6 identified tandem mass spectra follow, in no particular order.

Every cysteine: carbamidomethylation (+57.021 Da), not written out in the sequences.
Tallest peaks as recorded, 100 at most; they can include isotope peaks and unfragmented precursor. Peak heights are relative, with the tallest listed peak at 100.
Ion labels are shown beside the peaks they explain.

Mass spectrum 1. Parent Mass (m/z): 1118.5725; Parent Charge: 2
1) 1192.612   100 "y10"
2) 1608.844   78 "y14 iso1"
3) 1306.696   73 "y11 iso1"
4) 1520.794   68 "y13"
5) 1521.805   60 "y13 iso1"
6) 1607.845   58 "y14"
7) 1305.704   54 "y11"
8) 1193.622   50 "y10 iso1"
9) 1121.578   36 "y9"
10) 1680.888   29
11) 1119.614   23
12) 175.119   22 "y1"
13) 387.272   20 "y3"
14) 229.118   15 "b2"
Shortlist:
1. LDLDTASSQLADEVYEVVLR 0.90

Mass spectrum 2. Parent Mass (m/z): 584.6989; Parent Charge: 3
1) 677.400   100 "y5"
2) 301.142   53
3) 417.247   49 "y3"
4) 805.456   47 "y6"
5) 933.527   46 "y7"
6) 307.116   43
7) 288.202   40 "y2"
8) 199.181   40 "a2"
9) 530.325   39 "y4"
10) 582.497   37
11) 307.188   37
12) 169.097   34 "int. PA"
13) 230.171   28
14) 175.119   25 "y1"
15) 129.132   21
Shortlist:
1. LLVLPAVLQQFIELR 0.99

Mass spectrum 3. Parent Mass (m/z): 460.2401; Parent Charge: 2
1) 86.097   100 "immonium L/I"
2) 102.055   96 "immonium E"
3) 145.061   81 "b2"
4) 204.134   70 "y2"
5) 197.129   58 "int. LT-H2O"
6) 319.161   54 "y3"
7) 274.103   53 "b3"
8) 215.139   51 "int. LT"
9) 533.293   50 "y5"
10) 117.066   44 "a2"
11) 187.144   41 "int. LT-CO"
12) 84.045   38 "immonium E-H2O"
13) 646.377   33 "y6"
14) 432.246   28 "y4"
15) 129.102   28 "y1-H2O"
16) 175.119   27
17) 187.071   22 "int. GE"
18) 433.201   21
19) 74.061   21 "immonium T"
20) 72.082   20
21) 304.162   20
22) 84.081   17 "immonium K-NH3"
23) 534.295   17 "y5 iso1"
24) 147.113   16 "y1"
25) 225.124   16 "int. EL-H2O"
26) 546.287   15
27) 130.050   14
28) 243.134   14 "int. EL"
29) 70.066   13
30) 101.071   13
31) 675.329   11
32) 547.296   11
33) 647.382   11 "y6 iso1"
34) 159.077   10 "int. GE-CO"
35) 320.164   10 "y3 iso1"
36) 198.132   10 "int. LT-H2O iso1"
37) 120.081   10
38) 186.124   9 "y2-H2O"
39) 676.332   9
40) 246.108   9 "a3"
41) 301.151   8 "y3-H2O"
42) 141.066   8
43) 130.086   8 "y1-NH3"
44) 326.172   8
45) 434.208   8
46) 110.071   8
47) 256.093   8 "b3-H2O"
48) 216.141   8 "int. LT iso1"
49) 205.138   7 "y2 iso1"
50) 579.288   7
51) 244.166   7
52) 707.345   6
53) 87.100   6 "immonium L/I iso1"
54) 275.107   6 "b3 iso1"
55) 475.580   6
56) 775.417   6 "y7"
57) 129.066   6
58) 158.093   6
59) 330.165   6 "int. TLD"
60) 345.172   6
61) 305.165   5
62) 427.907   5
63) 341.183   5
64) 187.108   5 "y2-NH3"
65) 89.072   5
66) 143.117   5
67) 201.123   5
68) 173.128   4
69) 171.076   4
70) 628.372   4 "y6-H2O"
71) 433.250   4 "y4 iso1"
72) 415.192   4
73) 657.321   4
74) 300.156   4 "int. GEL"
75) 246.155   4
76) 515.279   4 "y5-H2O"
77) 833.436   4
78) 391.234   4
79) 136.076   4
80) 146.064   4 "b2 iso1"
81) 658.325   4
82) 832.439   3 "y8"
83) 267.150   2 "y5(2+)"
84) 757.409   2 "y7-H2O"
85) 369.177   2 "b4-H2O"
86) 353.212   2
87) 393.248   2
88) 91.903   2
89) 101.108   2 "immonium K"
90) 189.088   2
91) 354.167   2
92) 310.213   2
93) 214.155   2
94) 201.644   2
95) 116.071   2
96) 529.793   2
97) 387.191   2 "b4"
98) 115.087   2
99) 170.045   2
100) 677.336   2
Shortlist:
1. SGELTLDGK 0.99

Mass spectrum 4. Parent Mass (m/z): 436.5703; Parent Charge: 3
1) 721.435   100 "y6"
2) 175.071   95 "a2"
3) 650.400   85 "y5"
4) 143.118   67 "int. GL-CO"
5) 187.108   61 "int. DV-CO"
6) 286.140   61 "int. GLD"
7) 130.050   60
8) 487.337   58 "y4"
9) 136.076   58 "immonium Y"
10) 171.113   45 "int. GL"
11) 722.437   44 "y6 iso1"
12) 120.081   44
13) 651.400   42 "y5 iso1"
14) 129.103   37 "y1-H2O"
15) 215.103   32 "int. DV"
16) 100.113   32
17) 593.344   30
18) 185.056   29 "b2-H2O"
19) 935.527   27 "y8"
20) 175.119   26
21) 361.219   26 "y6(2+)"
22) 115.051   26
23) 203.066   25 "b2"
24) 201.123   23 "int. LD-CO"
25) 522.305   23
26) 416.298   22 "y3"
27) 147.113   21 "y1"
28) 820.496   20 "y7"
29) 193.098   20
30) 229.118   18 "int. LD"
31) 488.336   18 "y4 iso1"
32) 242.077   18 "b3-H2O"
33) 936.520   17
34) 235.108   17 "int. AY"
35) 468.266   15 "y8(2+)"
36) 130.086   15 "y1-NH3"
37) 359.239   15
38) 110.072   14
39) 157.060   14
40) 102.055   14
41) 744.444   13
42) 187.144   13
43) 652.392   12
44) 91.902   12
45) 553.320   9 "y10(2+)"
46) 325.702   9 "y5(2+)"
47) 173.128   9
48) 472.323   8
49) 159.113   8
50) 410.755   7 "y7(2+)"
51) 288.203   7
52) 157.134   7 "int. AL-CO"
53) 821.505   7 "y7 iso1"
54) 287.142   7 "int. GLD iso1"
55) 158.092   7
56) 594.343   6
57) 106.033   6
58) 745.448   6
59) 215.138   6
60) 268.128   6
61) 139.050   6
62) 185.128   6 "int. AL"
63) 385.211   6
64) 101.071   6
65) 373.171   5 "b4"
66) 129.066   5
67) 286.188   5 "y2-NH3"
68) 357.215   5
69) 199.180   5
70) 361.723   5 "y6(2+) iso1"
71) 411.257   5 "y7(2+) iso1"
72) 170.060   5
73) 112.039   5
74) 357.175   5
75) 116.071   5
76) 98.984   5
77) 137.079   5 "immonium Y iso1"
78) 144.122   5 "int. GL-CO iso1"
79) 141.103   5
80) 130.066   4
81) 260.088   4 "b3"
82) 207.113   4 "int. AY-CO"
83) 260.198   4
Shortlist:
1. DSGLDVAYALRK 0.99

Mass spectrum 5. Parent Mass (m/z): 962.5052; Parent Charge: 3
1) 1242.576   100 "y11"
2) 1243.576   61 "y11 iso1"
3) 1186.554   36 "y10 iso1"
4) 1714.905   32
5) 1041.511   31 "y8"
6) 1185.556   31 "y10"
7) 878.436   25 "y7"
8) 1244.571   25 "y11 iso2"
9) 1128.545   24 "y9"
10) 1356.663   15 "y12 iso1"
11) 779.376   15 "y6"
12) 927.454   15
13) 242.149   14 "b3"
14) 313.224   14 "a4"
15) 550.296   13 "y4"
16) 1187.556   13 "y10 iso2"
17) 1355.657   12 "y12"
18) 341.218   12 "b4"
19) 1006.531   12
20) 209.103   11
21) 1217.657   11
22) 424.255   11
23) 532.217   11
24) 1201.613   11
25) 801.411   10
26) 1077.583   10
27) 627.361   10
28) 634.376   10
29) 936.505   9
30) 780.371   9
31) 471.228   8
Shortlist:
1. ALGVSITTINSTLSTALGGSYVNDFIDR 0.90

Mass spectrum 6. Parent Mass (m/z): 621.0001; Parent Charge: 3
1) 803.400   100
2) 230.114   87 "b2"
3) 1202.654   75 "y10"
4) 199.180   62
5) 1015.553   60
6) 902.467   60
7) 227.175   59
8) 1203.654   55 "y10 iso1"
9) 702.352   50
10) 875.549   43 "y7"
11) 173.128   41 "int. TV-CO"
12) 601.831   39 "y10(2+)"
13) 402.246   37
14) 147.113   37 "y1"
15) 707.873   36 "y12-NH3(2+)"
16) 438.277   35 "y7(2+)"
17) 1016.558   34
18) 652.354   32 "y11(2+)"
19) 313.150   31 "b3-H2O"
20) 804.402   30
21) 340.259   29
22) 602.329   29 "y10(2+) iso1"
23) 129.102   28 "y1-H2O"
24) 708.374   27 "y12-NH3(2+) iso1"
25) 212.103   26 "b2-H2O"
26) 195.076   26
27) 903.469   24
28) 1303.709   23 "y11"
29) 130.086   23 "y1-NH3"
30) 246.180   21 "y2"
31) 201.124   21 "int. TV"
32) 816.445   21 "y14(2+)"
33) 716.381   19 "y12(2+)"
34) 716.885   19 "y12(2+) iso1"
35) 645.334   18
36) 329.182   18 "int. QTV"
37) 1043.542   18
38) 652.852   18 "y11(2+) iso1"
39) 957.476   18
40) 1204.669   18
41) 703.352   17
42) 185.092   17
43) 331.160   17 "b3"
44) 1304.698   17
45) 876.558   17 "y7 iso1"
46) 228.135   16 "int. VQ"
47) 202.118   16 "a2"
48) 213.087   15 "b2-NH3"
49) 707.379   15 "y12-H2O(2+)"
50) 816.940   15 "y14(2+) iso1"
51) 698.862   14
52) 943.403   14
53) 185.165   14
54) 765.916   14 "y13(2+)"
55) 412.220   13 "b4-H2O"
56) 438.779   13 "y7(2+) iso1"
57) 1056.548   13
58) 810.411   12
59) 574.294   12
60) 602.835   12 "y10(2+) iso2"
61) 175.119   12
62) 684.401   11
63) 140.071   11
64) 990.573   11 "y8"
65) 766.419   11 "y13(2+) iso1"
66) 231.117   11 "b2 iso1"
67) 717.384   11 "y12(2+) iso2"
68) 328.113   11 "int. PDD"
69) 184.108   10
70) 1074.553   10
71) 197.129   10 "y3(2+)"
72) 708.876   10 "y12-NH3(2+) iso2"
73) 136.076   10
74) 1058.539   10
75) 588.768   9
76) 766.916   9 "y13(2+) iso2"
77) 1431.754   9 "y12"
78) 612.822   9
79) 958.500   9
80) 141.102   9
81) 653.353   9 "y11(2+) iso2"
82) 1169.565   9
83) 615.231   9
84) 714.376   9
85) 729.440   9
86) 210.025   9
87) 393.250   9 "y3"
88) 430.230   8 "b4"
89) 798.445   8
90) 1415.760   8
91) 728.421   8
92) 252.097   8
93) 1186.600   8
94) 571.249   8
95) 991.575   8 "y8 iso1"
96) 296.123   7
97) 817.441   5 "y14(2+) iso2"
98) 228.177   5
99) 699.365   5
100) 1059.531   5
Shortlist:
1. TQTVQTPDDIRNVFVK 0.99

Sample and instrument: The peptides result from digestion with trypsin. Instrument used: Q Exactive HF. Fragmentation used: HCD.